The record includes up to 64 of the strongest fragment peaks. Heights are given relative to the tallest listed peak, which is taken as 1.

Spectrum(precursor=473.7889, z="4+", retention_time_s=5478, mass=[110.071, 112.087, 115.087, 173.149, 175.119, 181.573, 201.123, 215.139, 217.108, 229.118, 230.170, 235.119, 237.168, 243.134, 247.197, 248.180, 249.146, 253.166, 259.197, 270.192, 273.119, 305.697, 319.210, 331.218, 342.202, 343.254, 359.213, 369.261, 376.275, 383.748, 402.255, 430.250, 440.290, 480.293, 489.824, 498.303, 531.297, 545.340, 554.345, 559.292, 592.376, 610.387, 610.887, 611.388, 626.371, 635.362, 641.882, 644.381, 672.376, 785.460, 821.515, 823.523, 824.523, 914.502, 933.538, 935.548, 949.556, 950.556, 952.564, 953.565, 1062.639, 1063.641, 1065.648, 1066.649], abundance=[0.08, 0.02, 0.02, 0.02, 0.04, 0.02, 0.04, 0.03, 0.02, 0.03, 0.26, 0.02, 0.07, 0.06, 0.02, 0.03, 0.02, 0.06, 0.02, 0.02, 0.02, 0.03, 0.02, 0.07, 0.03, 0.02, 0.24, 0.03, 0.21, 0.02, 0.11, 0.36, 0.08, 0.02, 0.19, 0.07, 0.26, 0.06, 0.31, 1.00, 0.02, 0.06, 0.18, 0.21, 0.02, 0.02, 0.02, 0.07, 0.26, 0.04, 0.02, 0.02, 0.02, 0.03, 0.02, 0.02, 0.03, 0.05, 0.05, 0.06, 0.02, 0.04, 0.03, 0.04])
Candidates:
* [+229.1629]-EAEILEVLRHPK[+229.1629] (high)
Formula: C80[13C]8H148N20[15N]2O23
Theoretical neutral mass: 1891.1297 Da
Matched intensity: 85%
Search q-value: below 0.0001
Order taken from the database: none
Assigned peaks: imm H 110.071, imm R-NH3 112.087, int. EV-CO 201.123, int. EI-CO 215.139, int. EV 229.118, whole tag 230.170, int. HP 235.119, y2²⁺ 237.168, int. EI 243.134, int. LR 270.192, y3²⁺ 305.697, a1 331.218, int. LEV 342.202, b1 359.213, int. VLR 369.261, y1 376.275, y4²⁺ 383.748, a2 402.255, b2 430.250, y5²⁺ 440.290, y6²⁺ 489.824, int. EVLR 498.303, a3 531.297, y7-H2O²⁺ 545.340, y7²⁺ 554.345, b3 559.292, y3-H2O 592.376, y3 610.387, y8²⁺ 610.887, y8²⁺ iso1 611.388, b9²⁺ 641.882, a4 644.381, b4 672.376, b5 785.460, b6 914.502

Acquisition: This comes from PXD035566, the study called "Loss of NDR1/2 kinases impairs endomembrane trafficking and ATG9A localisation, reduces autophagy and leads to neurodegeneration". Sample: Mus musculus. Experimental condition: strain: C57BL/6J background; material: hippocampus; time: postnatal day 20; extract: total proteome (phospho-enrichment flow-through), high-pH reversed-phase fraction; tmt mix: 5 control and 5 Ndr1/2 double knockout hippocampi; fraction: high-pH fraction 4. The peptides result from digestion with trypsin. Data were collected with HCD fragmentation on Orbitrap Eclipse.